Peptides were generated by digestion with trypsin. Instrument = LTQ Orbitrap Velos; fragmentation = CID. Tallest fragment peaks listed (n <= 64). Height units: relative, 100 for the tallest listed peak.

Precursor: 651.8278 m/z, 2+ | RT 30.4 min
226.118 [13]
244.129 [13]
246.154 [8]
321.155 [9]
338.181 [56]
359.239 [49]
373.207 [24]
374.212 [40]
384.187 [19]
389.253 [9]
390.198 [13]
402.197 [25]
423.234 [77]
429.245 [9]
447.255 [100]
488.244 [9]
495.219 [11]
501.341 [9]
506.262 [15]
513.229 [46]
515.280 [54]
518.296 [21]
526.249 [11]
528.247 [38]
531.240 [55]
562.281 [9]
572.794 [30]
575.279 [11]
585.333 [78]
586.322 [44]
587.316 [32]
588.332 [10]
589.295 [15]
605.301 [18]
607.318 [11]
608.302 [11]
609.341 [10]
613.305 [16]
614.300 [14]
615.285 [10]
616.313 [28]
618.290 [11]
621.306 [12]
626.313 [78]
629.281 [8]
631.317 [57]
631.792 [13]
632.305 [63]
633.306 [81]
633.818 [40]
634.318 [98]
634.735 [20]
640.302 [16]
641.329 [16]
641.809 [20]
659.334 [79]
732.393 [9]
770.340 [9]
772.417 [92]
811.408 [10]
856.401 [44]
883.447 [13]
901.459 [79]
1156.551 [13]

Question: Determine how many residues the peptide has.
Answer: A total of 13 residues.

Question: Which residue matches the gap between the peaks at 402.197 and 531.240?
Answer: With a residue mass of 129.043, glutamate (E) matches the gap of 129.043.

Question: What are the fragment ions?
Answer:
  447.255 y5
  562.281 y6 +N(deam)
  659.334 y7 +P
  772.417 y8 +I
  901.459 y9 +E
  515.280 y10^2+ +K
  572.794 y11^2+ +N(deam)
  616.313 y12^2+ +S
  402.197 b4
  531.240 b5 +E
  856.401 b8 +IPN(deam)
  1156.551 b12
  373.207 y4-17
  429.245 y5-18
  641.329 y7-18
  883.447 y9-18
  384.187 b4-18
  513.229 b5-18
  626.313 b6-18
  244.129 int. N(deam)K

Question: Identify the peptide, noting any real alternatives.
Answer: ASN(deam)KEIPN(deam)GTAAK
Conf.: near certain

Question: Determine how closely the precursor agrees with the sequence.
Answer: Calculated m/z 651.8304 implies an error of -4.0 ppm.

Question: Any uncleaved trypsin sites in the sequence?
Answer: 1 altogether: after K4.

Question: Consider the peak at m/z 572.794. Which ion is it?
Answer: The peak at m/z 572.794 is assigned to y11^2+, which represents the last 11 residues (NKEIPNGTAAK), charge 2+.

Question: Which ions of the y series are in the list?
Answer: y5, y6, y7, y8, y9, y10, y11 and y12.